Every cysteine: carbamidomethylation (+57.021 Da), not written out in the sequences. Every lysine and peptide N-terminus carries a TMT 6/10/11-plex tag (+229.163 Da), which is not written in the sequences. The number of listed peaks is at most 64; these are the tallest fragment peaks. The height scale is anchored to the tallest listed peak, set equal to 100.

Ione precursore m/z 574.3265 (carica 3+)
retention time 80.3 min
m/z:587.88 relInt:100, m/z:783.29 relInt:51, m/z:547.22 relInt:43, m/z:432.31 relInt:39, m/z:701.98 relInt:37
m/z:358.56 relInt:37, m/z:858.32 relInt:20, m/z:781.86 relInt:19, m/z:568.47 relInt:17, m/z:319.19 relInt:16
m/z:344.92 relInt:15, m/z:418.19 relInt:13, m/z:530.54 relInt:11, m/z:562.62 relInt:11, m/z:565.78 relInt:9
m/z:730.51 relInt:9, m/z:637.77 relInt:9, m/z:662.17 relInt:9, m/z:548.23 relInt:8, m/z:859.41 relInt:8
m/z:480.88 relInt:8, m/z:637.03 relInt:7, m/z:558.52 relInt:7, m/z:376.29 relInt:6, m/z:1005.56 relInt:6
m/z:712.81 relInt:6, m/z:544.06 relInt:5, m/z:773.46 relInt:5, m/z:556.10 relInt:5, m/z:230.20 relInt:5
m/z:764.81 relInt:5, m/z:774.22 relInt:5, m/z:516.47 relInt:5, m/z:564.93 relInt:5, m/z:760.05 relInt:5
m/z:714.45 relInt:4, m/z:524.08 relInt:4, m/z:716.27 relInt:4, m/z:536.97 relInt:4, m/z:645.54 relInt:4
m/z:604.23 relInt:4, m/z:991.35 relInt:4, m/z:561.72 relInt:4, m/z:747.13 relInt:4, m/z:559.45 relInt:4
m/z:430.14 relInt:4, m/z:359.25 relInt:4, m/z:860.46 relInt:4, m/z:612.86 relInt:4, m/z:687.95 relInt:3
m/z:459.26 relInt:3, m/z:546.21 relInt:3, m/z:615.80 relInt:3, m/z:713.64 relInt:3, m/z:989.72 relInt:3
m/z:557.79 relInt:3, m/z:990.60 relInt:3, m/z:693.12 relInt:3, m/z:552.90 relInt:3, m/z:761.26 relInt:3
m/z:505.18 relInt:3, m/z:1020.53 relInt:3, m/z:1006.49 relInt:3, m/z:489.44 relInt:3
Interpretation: KEFPVDVEGSR
Confidence: firm, 99%
Error: +0.9 ppm | Intensity explained: 53% | Bond coverage: 7 of 10 | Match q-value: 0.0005 | Observed mass: 1719.958 Da | Stretches of unproven order: K1-E2, P4-V5, S10-R11
What each peak is:
m/z:587.88 relInt:100 ion:b_6(2+), m/z:783.29 relInt:51 ion:unknown, m/z:547.22 relInt:43 ion:y_5, m/z:432.31 relInt:39 ion:b_3(2+), m/z:701.98 relInt:37 ion:b_8(2+)
m/z:358.56 relInt:37 ion:b_2(2+), m/z:858.32 relInt:20 ion:y_8, m/z:781.86 relInt:19 ion:unknown, m/z:568.47 relInt:17 ion:unknown, m/z:319.19 relInt:16 ion:y_3
m/z:344.92 relInt:15 ion:unknown, m/z:418.19 relInt:13 ion:unknown, m/z:530.54 relInt:11 ion:b_5(2+), m/z:562.62 relInt:11 ion:unknown, m/z:565.78 relInt:9 ion:unknown
m/z:730.51 relInt:9 ion:b_9(2+), m/z:637.77 relInt:9 ion:b_7(2+), m/z:662.17 relInt:9 ion:y_6, m/z:548.23 relInt:8 ion:y_5 M+1, m/z:859.41 relInt:8 ion:y_8 M+1
m/z:480.88 relInt:8 ion:unknown, m/z:637.03 relInt:7 ion:unknown, m/z:558.52 relInt:7 ion:unknown, m/z:376.29 relInt:6 ion:unknown, m/z:1005.56 relInt:6 ion:y_9
m/z:712.81 relInt:6 ion:unknown, m/z:544.06 relInt:5 ion:unknown, m/z:773.46 relInt:5 ion:unknown, m/z:556.10 relInt:5 ion:unknown, m/z:230.20 relInt:5 ion:unknown
m/z:764.81 relInt:5 ion:unknown, m/z:774.22 relInt:5 ion:unknown, m/z:516.47 relInt:5 ion:unknown, m/z:564.93 relInt:5 ion:unknown, m/z:760.05 relInt:5 ion:unknown
m/z:714.45 relInt:4 ion:unknown, m/z:524.08 relInt:4 ion:unknown, m/z:716.27 relInt:4 ion:unknown, m/z:536.97 relInt:4 ion:unknown, m/z:645.54 relInt:4 ion:unknown
m/z:604.23 relInt:4 ion:unknown, m/z:991.35 relInt:4 ion:unknown, m/z:561.72 relInt:4 ion:unknown, m/z:747.13 relInt:4 ion:unknown, m/z:559.45 relInt:4 ion:unknown
m/z:430.14 relInt:4 ion:unknown, m/z:359.25 relInt:4 ion:unknown, m/z:860.46 relInt:4 ion:unknown, m/z:612.86 relInt:4 ion:unknown, m/z:687.95 relInt:3 ion:unknown
m/z:459.26 relInt:3 ion:unknown, m/z:546.21 relInt:3 ion:unknown, m/z:615.80 relInt:3 ion:unknown, m/z:713.64 relInt:3 ion:unknown, m/z:989.72 relInt:3 ion:unknown
m/z:557.79 relInt:3 ion:unknown, m/z:990.60 relInt:3 ion:unknown, m/z:693.12 relInt:3 ion:unknown, m/z:552.90 relInt:3 ion:unknown, m/z:761.26 relInt:3 ion:unknown
m/z:505.18 relInt:3 ion:unknown, m/z:1020.53 relInt:3 ion:unknown, m/z:1006.49 relInt:3 ion:y_9 M+1, m/z:489.44 relInt:3 ion:unknown

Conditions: The study covers Homo sapiens and Mus musculus. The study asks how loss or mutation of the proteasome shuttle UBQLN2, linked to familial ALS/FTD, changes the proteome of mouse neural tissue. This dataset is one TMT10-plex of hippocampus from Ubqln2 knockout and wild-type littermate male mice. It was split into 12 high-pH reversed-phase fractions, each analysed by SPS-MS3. The proteins were cleaved with trypsin. How were the ions fragmented? By CID. The fragment scans are low resolution (about ±0.5 m/z).